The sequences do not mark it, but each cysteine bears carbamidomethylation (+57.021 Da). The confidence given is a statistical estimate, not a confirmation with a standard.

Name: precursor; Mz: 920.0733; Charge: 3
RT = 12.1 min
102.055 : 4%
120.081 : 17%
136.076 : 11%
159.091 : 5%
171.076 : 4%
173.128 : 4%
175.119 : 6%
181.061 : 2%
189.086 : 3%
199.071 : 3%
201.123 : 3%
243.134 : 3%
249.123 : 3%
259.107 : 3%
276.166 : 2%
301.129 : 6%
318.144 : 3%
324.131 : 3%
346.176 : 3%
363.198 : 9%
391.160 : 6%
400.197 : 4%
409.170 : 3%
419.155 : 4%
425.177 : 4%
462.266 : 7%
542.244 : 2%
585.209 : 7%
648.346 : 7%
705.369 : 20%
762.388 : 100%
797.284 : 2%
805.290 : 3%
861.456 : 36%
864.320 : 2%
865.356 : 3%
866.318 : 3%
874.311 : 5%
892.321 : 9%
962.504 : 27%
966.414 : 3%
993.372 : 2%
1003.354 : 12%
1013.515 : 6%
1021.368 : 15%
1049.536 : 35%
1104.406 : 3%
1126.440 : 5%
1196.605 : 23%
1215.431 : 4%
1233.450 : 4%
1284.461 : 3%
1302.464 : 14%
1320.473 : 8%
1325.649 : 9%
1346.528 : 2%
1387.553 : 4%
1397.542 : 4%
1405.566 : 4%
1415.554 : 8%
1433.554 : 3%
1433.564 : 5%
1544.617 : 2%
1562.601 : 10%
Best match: ESGYCTGHEPDSLEFSTVGGWVSTR - near certain, 99%
Mods: only the fixed ones | Calculated monoisotopic mass: 2757.1977 Da | Precursor mass error: +0.1 ppm | Share of listed intensity explained: 85% | Bonds covered: 16 of 24 | Precursor neutral mass: 2757.198 Da | Residues the ladder does not order: E1-H8, P10-D11
Assigned peaks: 762.388 y7+; 861.456 y8+; 1049.536 y10+; 962.504 y9+; 1196.605 y11+; 705.369 y6+; 120.081 imm(F); 1021.368 b9+; 1302.464 b12-H2O+; 1003.354 b9-H2O+; 136.076 imm(Y); 1562.601 b14+; 892.321 b8+; 1325.649 y12+; 363.198 y3+; 1415.554 b13-H2O+; 1320.473 b12+; 462.266 y4+; 648.346 y5+; 175.119 y1+; 301.129 int GGW; 874.311 b8-H2O+; 1433.564 b13+; 159.091 imm(W); 1405.566 a13+; 173.128 int SL-CO; 1215.431 b11-H2O+; 419.155 b4-H2O+; 102.055 a1+; 1233.450 b11+; 400.197 int VGGW; 425.177 int TGHE; 189.086 a2+; 243.134 int LE; 199.071 b2-H2O+; 324.131 int GHE; 201.123 int SL; 276.166 y2+; 993.372 a9+; 542.244 int PDSLE

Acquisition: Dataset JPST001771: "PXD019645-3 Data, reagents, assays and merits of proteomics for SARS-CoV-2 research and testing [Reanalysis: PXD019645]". The sample: material: cells. Proteolysis was carried out with trypsin. Acquisition instrument: Orbitrap Fusion Lumos.